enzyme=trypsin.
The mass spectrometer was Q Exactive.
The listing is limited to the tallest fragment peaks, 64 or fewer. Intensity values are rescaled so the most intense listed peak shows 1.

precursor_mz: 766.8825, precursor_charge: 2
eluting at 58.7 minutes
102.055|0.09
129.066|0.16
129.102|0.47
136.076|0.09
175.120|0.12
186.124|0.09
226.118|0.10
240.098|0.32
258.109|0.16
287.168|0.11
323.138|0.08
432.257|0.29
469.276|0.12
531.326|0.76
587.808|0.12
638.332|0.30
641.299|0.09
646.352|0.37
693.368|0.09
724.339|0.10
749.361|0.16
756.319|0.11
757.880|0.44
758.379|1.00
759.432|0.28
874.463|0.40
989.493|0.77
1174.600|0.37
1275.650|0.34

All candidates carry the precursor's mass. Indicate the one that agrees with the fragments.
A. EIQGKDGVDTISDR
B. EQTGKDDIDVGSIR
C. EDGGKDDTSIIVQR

Choice B (EQTGKDDIDVGSIR). b and y ions matched to peaks: 1 for A, 12 for B and 1 for C.

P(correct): 0.99
Peak identities:
mz,ion
102.055,a1
175.120,y1
186.124,int(GK)
240.098,b2-H2O
258.109,b2
432.257,y4
531.326,y5
587.808,y11^2+
638.332,y12^2+
646.352,y6
756.319,b7-H2O
757.880,prec-H2O^2+
759.432,y7
874.463,y8
989.493,y9
1174.600,y11
1275.650,y12